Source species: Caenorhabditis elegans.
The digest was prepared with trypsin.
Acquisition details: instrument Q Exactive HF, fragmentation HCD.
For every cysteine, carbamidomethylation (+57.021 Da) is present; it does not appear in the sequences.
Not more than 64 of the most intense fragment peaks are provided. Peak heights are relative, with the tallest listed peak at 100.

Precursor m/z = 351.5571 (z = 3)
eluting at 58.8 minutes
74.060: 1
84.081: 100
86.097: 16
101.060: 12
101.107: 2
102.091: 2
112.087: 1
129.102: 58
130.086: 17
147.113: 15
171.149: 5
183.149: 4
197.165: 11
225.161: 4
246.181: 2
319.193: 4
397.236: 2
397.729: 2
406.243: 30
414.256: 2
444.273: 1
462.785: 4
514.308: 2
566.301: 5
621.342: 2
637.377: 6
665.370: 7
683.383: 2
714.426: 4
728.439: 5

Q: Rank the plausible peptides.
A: {"KLPNRPTVK": "99%"}

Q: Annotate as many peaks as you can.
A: {"y1": 147.113, "y1^2+": 74.060, "y2": 246.181, "y6": 714.426, "y7^2+": 406.243, "y8^2+": 462.785, "y1-H2O": 129.102, "y1-NH3": 130.086, "y7-H2O^2+": 397.236, "y7-NH3^2+": 397.729, "b2-NH3": 225.161, "a1": 101.107, "int(PNRPT)": 566.301, "int(PNRPTV)": 665.370, "Imm-K-NH3": 84.081, "Imm-L/I": 86.097, "Imm-R-NH3": 112.087}

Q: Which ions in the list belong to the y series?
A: y1, y2, y6, y7 and y8.

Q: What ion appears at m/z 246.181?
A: The ion observed at m/z 246.181 is y2. It represents the last 2 residues (VK), charge 1+.

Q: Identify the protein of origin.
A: Dolichyl-diphosphooligosaccharide--protein glycosyltransferase subunit stt-3 (stt-3, P46975), residues 717 to 725.

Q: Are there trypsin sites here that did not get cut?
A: Cleavage did not occur after K1; the total is 1.